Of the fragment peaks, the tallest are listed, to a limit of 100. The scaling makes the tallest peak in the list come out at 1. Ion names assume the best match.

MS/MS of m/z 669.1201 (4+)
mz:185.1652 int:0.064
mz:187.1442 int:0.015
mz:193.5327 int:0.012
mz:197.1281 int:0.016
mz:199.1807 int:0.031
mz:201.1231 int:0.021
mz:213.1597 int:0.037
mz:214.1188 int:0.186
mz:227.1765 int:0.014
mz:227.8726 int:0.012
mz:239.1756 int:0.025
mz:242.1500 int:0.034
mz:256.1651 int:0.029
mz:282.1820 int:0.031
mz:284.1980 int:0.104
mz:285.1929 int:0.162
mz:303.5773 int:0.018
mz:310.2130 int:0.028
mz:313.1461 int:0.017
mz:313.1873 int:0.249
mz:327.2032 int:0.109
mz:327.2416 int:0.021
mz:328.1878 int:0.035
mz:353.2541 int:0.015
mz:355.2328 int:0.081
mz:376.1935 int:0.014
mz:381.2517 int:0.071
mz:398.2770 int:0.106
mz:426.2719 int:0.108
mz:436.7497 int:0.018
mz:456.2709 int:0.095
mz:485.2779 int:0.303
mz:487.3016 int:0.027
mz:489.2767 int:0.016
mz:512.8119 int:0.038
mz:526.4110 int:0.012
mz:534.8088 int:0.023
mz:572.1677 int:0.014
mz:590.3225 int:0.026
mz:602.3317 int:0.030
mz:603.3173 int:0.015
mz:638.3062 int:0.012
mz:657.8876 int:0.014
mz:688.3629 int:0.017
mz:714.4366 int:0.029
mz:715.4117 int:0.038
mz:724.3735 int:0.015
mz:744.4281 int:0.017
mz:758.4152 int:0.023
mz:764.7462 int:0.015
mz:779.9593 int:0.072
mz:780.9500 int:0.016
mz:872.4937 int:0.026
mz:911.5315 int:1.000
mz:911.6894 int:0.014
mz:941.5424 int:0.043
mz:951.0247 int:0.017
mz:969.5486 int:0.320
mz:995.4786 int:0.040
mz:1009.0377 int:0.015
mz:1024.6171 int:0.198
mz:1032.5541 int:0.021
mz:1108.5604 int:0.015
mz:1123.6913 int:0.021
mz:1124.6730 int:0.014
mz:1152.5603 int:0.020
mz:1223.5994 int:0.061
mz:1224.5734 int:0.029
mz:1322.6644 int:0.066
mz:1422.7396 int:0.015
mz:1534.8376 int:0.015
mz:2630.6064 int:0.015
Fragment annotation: 744.4281 = y6; 872.4937 = y8; 436.7497 = y8++; 485.2779 = y9++; 534.8088 = y10++; 688.3629 = y20+++; 284.1980 = b3; 969.5486 = b10; 1534.8376 = b15; 951.0247 = y18-H2O++
Match: AVLVDLSGTLHIEDAAVPGAQEALKR
Probability correct: 90%
Mods: none | Formula: C117H197N33O38 | Theoretical neutral mass: 2672.4497 Da | Matched intensity: 19% | Cleavages seen: 8 of 25 | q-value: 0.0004 | Neutral mass: 2672.451 Da
Likely also present: AAAVLPVLDLAQR [z=2] - 214.1188 = b3; 313.1873 = b4; 426.2719 = b5; 715.4117 = y6; 911.5315 = y8; 1024.6171 = y9

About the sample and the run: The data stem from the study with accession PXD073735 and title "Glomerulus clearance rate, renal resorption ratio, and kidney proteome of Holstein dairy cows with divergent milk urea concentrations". The specimen is from Bos taurus. The sample: strain: German Holstein; material: kidney cortex and medulla; medium: total mixed ration, 15% crude protein. Proteins were subjected to digestion with trypsin. Mass spectrometer: Q Exactive HF.